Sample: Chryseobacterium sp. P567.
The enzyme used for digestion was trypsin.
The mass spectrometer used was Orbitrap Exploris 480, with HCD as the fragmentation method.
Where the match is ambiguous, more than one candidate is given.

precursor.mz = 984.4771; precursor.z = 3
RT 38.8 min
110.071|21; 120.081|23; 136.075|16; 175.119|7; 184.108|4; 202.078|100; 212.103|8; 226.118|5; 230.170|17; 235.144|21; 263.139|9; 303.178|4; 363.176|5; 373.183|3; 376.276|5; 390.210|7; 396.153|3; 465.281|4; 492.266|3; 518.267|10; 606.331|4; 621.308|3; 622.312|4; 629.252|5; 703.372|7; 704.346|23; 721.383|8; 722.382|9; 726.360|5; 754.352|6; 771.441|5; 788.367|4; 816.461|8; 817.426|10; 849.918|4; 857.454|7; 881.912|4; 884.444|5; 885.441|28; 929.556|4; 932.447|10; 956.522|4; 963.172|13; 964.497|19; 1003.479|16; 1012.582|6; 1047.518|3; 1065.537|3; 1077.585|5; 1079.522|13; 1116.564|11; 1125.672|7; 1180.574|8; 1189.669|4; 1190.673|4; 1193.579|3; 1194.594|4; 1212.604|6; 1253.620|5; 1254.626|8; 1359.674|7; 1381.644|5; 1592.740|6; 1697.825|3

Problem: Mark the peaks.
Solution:
175.12  y1 +R
303.18  y2 +Q
390.21  y3 +S
518.27  y4 +Q
704.35  y5 +W
817.43  y6 +I
1079.52  y8 +DF
1180.57  y9 +T
1381.64  y11 +SN
1592.74  y13 +PN
263.14  b2 +YV
754.35  b6
964.50  b8 +PL
1065.54  b9 +T
1212.60  b10 +F
1359.67  b11 +F
373.18  y3-NH3
788.37  y13-NH3++
1047.52  b9-H2O
1194.59  b10-H2O
235.14  a2
726.36  a6
363.18  internal-PQH
606.33  internal-PLTFF
629.25  internal-PNSNTD
110.07  imm. H
120.08  imm. F
136.08  imm. Y

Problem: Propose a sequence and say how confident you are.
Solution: YVEPQHPLTFFPNSNTDFIWQSQR
Assignment confidence: near certain

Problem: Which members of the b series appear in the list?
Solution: b2, b6, b8, b9, b10 and b11.

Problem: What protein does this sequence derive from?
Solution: S9 family peptidase (EU348_13910, A0A411DPE0, Chryseobacterium indologenes), residues 312 to 335; number of other genes with the same peptide: 4.

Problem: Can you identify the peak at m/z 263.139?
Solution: The peak at m/z 263.139 is assigned to b2, which represents the first 2 residues (YV), charge 1+.